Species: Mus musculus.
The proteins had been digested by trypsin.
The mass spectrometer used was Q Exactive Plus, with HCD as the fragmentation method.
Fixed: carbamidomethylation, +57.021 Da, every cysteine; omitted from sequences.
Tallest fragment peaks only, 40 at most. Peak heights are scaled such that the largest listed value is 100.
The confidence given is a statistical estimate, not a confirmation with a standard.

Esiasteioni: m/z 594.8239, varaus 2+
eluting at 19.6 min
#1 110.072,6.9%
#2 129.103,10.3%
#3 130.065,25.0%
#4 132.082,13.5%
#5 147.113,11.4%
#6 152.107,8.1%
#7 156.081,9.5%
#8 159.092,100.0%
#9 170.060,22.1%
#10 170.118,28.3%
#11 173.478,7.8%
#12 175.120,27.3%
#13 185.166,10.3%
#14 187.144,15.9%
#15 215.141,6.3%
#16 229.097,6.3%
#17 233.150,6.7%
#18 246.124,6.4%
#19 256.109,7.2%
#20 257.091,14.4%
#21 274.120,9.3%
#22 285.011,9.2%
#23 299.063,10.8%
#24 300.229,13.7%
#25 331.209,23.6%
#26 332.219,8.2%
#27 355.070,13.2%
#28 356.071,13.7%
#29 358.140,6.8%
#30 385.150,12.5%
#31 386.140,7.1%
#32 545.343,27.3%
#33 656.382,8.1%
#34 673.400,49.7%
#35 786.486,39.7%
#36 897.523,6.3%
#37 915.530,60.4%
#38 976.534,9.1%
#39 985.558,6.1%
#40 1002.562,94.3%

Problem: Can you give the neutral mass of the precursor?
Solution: 1187.633 Da, where the mass equals 2 times (m/z − 1.00728).

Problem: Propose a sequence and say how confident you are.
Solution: WSEIQK(hib)GVR (0.90)

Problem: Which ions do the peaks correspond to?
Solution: 175.12 y1, 331.21 y3, 545.34 y4, 673.40 y5, 786.49 y6, 915.53 y7, 1002.56 y8, 274.12 b2, 897.52 y7-18, 256.11 b2-18, 385.15 b3-18, 246.12 a2, 159.09 immonium W

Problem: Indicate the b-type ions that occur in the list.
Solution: b2.